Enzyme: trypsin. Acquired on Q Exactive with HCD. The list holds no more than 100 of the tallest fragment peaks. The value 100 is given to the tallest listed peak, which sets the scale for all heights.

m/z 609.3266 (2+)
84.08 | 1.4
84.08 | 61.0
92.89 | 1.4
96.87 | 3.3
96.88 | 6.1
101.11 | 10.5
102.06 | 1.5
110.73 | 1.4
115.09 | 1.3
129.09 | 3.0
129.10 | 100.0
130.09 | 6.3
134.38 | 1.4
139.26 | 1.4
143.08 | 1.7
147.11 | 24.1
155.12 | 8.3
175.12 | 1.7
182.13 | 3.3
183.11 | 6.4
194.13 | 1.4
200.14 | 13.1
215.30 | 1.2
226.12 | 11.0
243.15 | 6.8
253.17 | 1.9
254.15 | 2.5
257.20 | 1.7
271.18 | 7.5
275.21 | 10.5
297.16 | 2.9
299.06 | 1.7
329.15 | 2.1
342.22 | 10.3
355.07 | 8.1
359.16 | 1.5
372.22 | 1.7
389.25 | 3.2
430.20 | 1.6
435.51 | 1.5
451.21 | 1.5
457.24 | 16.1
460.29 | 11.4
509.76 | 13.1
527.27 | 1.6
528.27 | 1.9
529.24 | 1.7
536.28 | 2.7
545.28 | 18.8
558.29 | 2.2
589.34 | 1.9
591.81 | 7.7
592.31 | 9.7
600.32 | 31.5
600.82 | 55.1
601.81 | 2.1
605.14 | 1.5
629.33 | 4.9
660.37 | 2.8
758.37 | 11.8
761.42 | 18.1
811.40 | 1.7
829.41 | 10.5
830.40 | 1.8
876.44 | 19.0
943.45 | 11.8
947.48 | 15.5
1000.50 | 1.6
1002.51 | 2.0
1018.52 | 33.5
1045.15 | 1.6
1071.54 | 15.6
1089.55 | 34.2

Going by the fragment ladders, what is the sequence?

The precursor is at m/z 609.3266, its charge is 2+, and its neutral mass is 1216.639 Da.

Start at 19.018 (water plus a proton) and follow the y series from the C-terminus:
y1 147.11: +128.09 = K
y2 275.21: +128.10 = K
y3 389.25: +114.04 = N
y4 460.29: +71.04 = A
y5 589.34: +129.05 = E
y6 660.37: +71.03 = A
y7 761.42: +101.05 = T
y8 876.44: +115.02 = D
y9 947.48: +71.04 = A
y10 1018.52: +71.04 = A
y11 1089.55: +71.03 = A
Last y -> MH+ (whole peptide): 128.10 = K

b series, read from the N-terminus, starting from a proton (1.007):
b2 200.14: +199.13 = perhaps A + K (order unknown)
b3 271.18: +71.04 = A
b4 342.22: +71.04 = A
b5 457.24: +115.02 = D
b6 558.29: +101.05 = T
b7 629.33: +71.04 = A
b8 758.37: +129.04 = E
b9 829.41: +71.04 = A
b10 943.45: +114.04 = N
b11 1071.54: +128.09 = K
Final b -> MH+ less water: 128.10 = K

Result: KAAADTAEANKK, 1216.641 Da (calculated).

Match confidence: 0.99
Assignments: 84.08 imm. K-NH3; 101.11 a(1); 102.06 imm. E; 115.09 internal AA-CO; 129.10 y(1)-H2O; 130.09 y(1)-NH3; 143.08 internal AA; 147.11 y(1); 182.13 b(2)-H2O; 183.11 b(2)-NH3; 200.14 b(2); 243.15 internal NK; 253.17 b(3)-H2O; 254.15 b(3)-NH3; 257.20 y(2)-H2O; 271.18 b(3); 275.21 y(2); 329.15 internal AAAD; 342.22 b(4); 359.16 internal AADT; 372.22 y(3)-NH3; 389.25 y(3); 457.24 b(5); 460.29 y(4); 509.76 y(10)(2+); 527.27 b(11)-H2O(2+); 536.28 b(11)(2+); 545.28 y(11)(2+); 558.29 b(6); 589.34 y(5); 600.32 precursor-H2O(2+); 600.82 precursor-NH3(2+); 629.33 b(7); 660.37 y(6); 758.37 b(8); 761.42 y(7); 811.40 b(9)-H2O; 829.41 b(9); 876.44 y(8); 943.45 b(10); 947.48 y(9); 1000.50 y(10)-H2O; 1018.52 y(10); 1071.54 b(11); 1089.55 y(11)